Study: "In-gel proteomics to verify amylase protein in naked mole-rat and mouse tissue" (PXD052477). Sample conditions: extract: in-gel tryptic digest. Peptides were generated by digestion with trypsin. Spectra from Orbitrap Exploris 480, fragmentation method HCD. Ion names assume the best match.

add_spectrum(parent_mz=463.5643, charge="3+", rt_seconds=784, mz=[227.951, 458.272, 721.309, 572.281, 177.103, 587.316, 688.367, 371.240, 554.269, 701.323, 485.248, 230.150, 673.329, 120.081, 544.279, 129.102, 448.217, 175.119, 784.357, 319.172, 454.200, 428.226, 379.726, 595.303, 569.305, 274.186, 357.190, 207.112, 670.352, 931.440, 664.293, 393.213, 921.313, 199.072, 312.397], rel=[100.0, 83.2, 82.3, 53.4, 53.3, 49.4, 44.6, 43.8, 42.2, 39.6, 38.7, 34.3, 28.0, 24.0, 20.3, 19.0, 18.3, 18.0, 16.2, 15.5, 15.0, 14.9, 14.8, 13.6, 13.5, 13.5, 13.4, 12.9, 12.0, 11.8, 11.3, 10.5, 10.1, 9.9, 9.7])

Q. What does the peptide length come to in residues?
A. Length: 13 residues.

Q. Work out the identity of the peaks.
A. y1 +R at 175.119, y2 +V at 274.186, y3 +P at 371.240, y4 +S at 458.272, y5 +E at 587.316, y6 +T at 688.367, b3 +RAE at 357.190, b4 +A at 428.226, b5 +G at 485.248, b6 +S at 572.281, b7 +E at 701.323, y5-18 at 569.305, y6-18 at 670.352, b6-18 at 554.269, b8-18 at 784.357, a7 at 673.329

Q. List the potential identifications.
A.
  RAEAGSETESPVR, probability 99%

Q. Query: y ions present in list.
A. y1, y2, y3, y4, y5 and y6.

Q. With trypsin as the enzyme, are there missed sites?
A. Cleavage was missed after R1, for a total of 1.